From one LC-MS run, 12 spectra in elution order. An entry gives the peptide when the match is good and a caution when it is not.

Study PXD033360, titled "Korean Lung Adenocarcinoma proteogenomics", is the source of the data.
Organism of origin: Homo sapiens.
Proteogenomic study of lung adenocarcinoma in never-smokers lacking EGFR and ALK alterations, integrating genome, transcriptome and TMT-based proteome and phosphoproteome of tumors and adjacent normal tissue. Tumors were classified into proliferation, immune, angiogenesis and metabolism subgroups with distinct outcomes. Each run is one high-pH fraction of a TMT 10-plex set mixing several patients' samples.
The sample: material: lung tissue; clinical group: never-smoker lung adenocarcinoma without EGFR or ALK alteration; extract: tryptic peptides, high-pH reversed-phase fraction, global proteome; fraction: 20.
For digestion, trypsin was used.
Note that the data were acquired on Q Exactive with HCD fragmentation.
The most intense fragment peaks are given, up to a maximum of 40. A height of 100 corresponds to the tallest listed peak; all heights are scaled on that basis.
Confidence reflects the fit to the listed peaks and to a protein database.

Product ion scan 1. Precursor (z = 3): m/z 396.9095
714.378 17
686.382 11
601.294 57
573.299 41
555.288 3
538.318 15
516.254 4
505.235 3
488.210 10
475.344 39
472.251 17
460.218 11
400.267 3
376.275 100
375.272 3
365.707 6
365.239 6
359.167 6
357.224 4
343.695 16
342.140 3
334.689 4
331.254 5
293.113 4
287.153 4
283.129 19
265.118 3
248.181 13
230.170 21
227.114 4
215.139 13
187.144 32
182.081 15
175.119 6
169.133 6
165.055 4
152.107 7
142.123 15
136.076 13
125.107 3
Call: LSRDELVK(tmt)
ID confidence: very strong
Peak labels:
376.275	y1
475.344	y2
538.318	y7²⁺
357.224	b3
472.251	b4
601.294	b5
714.378	b6
573.299	a5
686.382	a6
359.167	int SRD
488.210	int SRDE
230.170	whole tag

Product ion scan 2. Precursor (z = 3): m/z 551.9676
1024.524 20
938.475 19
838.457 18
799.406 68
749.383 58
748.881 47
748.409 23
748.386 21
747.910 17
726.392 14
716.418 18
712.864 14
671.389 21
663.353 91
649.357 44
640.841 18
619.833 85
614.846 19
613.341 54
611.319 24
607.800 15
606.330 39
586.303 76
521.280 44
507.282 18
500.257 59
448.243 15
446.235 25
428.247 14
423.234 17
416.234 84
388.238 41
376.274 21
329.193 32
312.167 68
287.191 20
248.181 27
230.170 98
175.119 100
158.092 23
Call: (tmt)-GEP(ox)GLRGEIGNPGR
ID confidence: moderate
Peak labels:
175.119	y1
329.193	y3
500.257	y5
613.341	y6
799.406	y8
619.833	y12²⁺
287.191	b1
416.234	b2
586.303	b4
428.247	b6²⁺
521.280	b8²⁺
606.330	b10²⁺
663.353	b11²⁺
158.092	y1-NH3
312.167	y3-NH3
938.475	y9-NH3
611.319	y12-NH3²⁺
838.457	b6-NH3
448.243	b7-NH3²⁺
1024.524	b8-NH3
388.238	a2
230.170	whole tag

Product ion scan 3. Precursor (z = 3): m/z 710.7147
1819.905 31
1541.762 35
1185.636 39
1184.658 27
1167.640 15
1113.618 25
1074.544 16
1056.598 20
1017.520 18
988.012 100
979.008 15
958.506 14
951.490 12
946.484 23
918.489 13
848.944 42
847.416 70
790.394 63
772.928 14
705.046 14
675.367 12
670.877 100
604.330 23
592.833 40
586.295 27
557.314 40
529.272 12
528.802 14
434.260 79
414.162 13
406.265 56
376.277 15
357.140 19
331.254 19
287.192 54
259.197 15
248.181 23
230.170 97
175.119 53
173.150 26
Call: (tmt)-GFP(ox)GADGVAGP(ox)K(tmt)GPAGER
ID confidence: moderate
Peak labels:
175.119	y1
529.272	y5
586.295	y6
1056.598	y8
528.802	y8²⁺
1113.618	y9
557.314	y9²⁺
1184.658	y10
592.833	y10²⁺
670.877	y12²⁺
848.944	y16²⁺
287.192	b1
434.260	b2
604.330	b4
675.367	b5
790.394	b6
847.416	b7
946.484	b8
1017.520	b9
1074.544	b10
772.928	b12²⁺
1167.640	y10-NH3
259.197	a1
406.265	a2
918.489	a8
705.046	precursor-NH3³⁺
357.140	int P(ox)GAD
414.162	int P(ox)GADG
230.170	whole tag

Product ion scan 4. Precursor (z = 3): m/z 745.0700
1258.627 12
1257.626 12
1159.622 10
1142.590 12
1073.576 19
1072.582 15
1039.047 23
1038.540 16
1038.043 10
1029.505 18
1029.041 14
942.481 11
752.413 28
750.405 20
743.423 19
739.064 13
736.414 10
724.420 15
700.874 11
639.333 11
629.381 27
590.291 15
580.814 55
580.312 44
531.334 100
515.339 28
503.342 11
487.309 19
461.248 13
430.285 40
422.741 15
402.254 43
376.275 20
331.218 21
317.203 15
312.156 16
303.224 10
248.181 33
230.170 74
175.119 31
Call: (tmt)-TALNNTLDLSNVREQASR as its M+2 isotope
ID confidence: very strong
Peak labels:
175.119	y1
461.248	y4
590.291	y5
1159.622	y10
580.312	y10²⁺
331.218	b1
402.254	b2
515.339	b3
629.381	b4
743.423	b5
1072.582	b8
1029.041	b17²⁺
942.481	y8-NH3
1029.505	y9-NH3
1142.590	y10-NH3
1257.626	y11-NH3
303.224	a1
230.170	whole tag
580.814	y10²⁺ isotope
1073.576	b8 isotope
1258.627	y11-NH3 isotope

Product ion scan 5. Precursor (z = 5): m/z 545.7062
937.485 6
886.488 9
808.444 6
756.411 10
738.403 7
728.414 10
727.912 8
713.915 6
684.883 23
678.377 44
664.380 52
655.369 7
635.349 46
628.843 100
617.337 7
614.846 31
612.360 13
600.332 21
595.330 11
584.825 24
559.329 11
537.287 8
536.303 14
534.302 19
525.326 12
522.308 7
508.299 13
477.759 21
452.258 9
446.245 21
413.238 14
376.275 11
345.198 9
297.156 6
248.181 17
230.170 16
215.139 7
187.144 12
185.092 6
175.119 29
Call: (tmt)-DTLTSRPAQGVVTTLENVSPPRR as its M+1 isotope
ID confidence: very strong
Peak labels:
175.119	y1
525.326	y4
612.360	y5
413.238	y7²⁺
477.759	y8²⁺
534.302	y9²⁺
584.825	y10²⁺
635.349	y11²⁺
684.883	y12²⁺
345.198	b1
446.245	b2
559.329	b3
452.258	b6²⁺
536.303	b8²⁺
600.332	b9²⁺
628.843	b10²⁺
678.377	b11²⁺
727.912	b12²⁺
508.299	y4-NH3
595.330	y5-NH3
808.444	y7-NH3
937.485	y8-NH3
886.488	b6-NH3
185.092	int SP
187.144	int TL-CO
215.139	int TL
297.156	int PAQ
230.170	whole tag
728.414	b12²⁺ isotope

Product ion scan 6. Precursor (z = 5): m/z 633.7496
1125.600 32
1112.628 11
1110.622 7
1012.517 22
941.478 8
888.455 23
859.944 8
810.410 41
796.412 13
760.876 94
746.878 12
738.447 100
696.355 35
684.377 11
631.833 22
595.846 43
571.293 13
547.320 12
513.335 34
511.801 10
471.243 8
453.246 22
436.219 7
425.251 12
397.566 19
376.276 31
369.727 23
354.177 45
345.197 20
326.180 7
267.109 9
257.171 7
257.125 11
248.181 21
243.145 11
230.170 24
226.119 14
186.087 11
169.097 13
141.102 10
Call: (tmt)-DPEIQEALHEEVVGVVPAGQVPQHK(tmt) as its M+1 isotope
ID confidence: very strong
Peak labels:
376.276	y1
513.335	y2
257.171	y2²⁺
738.447	y4
369.727	y4²⁺
511.801	y7²⁺
547.320	y8²⁺
595.846	y9²⁺
397.566	y9³⁺
345.197	b1
571.293	b3
684.377	b4
941.478	b6
1012.517	b7
1125.600	b8
631.833	b9²⁺
696.355	b10²⁺
760.876	b11²⁺
810.410	b12²⁺
859.944	b13²⁺
888.455	b14²⁺
141.102	int PA-CO
169.097	int PA
186.087	int GQ
226.119	int PQ
257.125	int AGQ
267.109	int HE
354.177	int PAGQ
453.246	int QVPQ
230.170	whole tag

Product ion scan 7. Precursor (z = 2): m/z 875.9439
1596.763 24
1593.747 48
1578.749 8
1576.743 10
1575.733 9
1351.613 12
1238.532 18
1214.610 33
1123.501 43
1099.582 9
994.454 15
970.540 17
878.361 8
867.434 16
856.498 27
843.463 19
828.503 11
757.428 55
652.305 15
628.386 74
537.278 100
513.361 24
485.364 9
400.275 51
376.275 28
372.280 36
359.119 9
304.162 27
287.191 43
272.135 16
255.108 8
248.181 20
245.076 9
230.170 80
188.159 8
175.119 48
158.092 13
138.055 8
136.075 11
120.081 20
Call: (tmt)-GLIDEVNQ(deam)DFTNR
ID confidence: very strong
Peak labels:
175.119	y1
537.278	y4
652.305	y5
994.454	y8
1123.501	y9
1238.532	y10
1351.613	y11
287.191	b1
400.275	b2
513.361	b3
628.386	b4
757.428	b5
856.498	b6
970.540	b7
1099.582	b8
1214.610	b9
158.092	y1-NH3
272.135	y2-NH3
878.361	y7-NH3
372.280	a2
485.364	a3
828.503	a6
867.434	precursor-NH3²⁺
245.076	int DE
359.119	int NQ(deam)D
120.081	imm F
230.170	whole tag

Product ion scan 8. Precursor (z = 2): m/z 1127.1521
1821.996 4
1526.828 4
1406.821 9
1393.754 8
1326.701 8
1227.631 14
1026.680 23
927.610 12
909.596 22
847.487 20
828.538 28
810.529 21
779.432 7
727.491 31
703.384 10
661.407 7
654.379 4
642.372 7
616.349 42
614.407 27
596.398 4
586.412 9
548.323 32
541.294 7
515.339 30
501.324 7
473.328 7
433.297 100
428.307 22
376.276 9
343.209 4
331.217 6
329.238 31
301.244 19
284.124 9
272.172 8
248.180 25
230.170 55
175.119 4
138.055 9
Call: (tmt)-VVSVLTVVHQDWLN(deam)GK(tmt)
ID confidence: very strong
Peak labels:
376.276	y1
433.297	y2
548.323	y3
661.407	y4
847.487	y5
1227.631	y8
1326.701	y9
1526.828	y11
329.238	b1
428.307	b2
515.339	b3
614.407	b4
727.491	b5
828.538	b6
927.610	b7
1026.680	b8
1406.821	b11
596.398	b4-H2O
810.529	b6-H2O
909.596	b7-H2O
301.244	a1
586.412	a4
230.170	whole tag

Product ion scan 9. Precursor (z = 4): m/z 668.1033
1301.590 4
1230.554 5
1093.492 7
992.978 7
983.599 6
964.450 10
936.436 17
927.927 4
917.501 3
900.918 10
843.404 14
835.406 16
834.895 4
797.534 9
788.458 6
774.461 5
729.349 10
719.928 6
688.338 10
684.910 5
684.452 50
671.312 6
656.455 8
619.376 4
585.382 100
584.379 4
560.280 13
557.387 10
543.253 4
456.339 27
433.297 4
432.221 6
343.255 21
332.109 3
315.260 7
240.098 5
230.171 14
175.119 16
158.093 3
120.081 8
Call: (tmt)-LLEVLADLDRAHEEFQQQER as its M+1 isotope
ID confidence: very strong
Peak labels:
175.119	y1
432.221	y3
560.280	y4
688.338	y5
835.406	y6
964.450	y7
1093.492	y8
1230.554	y9
1301.590	y10
729.349	y11²⁺
843.404	y13²⁺
900.918	y14²⁺
936.436	y15²⁺
992.978	y16²⁺
343.255	b1
456.339	b2
585.382	b3
684.452	b4
797.534	b5
983.599	b7
719.928	b11²⁺
788.458	b12²⁺
917.501	b14²⁺
158.093	y1-NH3
543.253	y4-NH3
671.312	y5-NH3
834.895	y13-NH3²⁺
927.927	y15-NH3²⁺
315.260	a1
557.387	a3
656.455	a4
120.081	imm F
230.171	whole tag

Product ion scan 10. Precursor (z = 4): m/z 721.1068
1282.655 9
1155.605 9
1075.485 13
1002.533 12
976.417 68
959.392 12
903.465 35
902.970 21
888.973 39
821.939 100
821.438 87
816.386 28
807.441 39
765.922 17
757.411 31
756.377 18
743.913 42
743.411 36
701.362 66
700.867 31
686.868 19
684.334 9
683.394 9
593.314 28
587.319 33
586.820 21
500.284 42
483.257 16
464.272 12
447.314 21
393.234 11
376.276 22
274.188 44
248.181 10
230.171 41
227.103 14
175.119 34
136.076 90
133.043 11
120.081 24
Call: (tmt)-YAEYFLRPMLQYVC(cam)DNSPEVR as its M+2 isotope
ID confidence: very strong
Peak labels:
175.119	y1
274.188	y2
500.284	y4
587.319	y5
701.362	y6
816.386	y7
976.417	y8
1075.485	y9
393.234	b1
464.272	b2
593.314	b3
756.377	b4
586.820	b7²⁺
700.867	b9²⁺
757.411	b10²⁺
821.438	b11²⁺
902.970	b12²⁺
483.257	y4-NH3
684.334	y6-NH3
959.392	y8-NH3
1155.605	b7-NH3
227.103	int PE
120.081	imm F
133.043	imm C(cam)
136.076	imm Y
230.171	whole tag
821.939	b11²⁺ isotope
903.465	b12²⁺ isotope

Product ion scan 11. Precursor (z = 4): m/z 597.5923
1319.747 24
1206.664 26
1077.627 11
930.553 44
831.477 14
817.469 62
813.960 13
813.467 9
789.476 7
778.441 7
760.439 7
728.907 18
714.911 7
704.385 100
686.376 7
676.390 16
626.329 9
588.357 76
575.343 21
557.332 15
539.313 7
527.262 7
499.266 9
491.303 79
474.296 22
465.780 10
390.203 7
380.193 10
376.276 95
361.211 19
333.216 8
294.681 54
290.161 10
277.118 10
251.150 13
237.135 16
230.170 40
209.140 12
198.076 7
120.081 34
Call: (tmt)-MLTELLFELHVAATPDK(tmt) as its M+1 isotope
ID confidence: very strong
Peak labels:
376.276	y1
491.303	y2
588.357	y3
294.681	y3²⁺
760.439	y5
831.477	y6
465.780	y7²⁺
361.211	b1
474.296	b2
575.343	b3
704.385	b4
817.469	b5
930.553	b6
1077.627	b7
1206.664	b8
1319.747	b9
728.907	b10²⁺
778.441	b11²⁺
813.960	b12²⁺
813.467	y6-H2O
557.332	b3-H2O
686.376	b4-H2O
333.216	a1
676.390	a4
789.476	a5
209.140	int HV-CO
237.135	int HV
251.150	int LH
277.118	int FE
380.193	int ELH
390.203	int LFE
527.262	int FELH
120.081	imm F
230.170	whole tag

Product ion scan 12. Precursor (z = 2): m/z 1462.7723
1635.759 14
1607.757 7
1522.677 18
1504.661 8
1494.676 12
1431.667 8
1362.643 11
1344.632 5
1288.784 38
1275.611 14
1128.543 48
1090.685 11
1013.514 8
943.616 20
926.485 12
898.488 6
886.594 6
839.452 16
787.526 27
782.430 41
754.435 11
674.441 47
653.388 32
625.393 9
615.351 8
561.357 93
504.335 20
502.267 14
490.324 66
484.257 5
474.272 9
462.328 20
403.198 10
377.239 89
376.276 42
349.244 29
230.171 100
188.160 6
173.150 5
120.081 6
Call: (tmt)-FIYEGSSDFSC(cam)LPTFGVIIGQK(tmt) as its M+1 isotope
ID confidence: very strong
Peak labels:
376.276	y1
504.335	y2
561.357	y3
674.441	y4
787.526	y5
886.594	y6
943.616	y7
1090.685	y8
1288.784	y10
377.239	b1
490.324	b2
653.388	b3
782.430	b4
839.452	b5
926.485	b6
1013.514	b7
1128.543	b8
1275.611	b9
1362.643	b10
1522.677	b11
1635.759	b12
1344.632	b10-H2O
1504.661	b11-H2O
349.244	a1
462.328	a2
625.393	a3
754.435	a4
898.488	a6
1494.676	a11
1607.757	a12
403.198	int PTFG
502.267	int PTFGV
615.351	int PTFGVI
120.081	imm F
230.171	whole tag